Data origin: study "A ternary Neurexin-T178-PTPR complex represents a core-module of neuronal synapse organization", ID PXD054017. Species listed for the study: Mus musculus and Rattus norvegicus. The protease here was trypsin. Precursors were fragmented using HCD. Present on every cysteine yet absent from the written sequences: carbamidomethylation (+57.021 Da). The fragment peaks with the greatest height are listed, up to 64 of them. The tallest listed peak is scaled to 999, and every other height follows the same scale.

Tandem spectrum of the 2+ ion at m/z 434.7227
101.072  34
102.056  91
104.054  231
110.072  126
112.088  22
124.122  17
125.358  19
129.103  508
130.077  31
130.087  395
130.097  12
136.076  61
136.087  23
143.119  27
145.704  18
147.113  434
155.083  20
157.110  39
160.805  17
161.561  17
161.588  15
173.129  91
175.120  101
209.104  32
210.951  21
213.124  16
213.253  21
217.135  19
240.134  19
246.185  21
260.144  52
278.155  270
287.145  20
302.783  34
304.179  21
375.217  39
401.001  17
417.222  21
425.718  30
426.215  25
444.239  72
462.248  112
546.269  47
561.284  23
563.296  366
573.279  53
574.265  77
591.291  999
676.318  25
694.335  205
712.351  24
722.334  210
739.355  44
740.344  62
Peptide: RFASEMK
Estimated confidence: near certain
Theoretical neutral mass: 867.4273 Da; Mass error: +4.1 ppm; Matched intensity: 79%; Cleavages seen: 5 of 6; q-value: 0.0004; Order not shown by the fragments: R1-F2
Identified fragments:
101.072  34 (unassigned)
102.056  91 (immonium E)
104.054  231 (immonium M)
110.072  126 (unassigned)
112.088  22 (immonium R-NH3)
124.122  17 (unassigned)
125.358  19 (unassigned)
129.103  508 (y1-H2O)
130.077  31 (unassigned)
130.087  395 (y1-NH3)
130.097  12 (unassigned)
136.076  61 (unassigned)
136.087  23 (unassigned)
143.119  27 (unassigned)
145.704  18 (unassigned)
147.113  434 (y1)
155.083  20 (unassigned)
157.110  39 (unassigned)
160.805  17 (unassigned)
161.561  17 (unassigned)
161.588  15 (unassigned)
173.129  91 (unassigned)
175.120  101 (unassigned)
209.104  32 (unassigned)
210.951  21 (unassigned)
213.124  16 (unassigned)
213.253  21 (unassigned)
217.135  19 (unassigned)
240.134  19 (unassigned)
246.185  21 (unassigned)
260.144  52 (y2-H2O)
278.155  270 (y2)
287.145  20 (b5-H2O++)
302.783  34 (unassigned)
304.179  21 (b2)
375.217  39 (b3)
401.001  17 (unassigned)
417.222  21 (unassigned)
425.718  30 (parent-H2O++)
426.215  25 (parent-NH3++)
444.239  72 (b4-H2O)
462.248  112 (b4)
546.269  47 (unassigned)
561.284  23 (unassigned)
563.296  366 (a5)
573.279  53 (b5-H2O)
574.265  77 (b5-NH3)
591.291  999 (b5)
676.318  25 (unassigned)
694.335  205 (a6)
712.351  24 (unassigned)
722.334  210 (b6)
739.355  44 (unassigned)
740.344  62 (unassigned)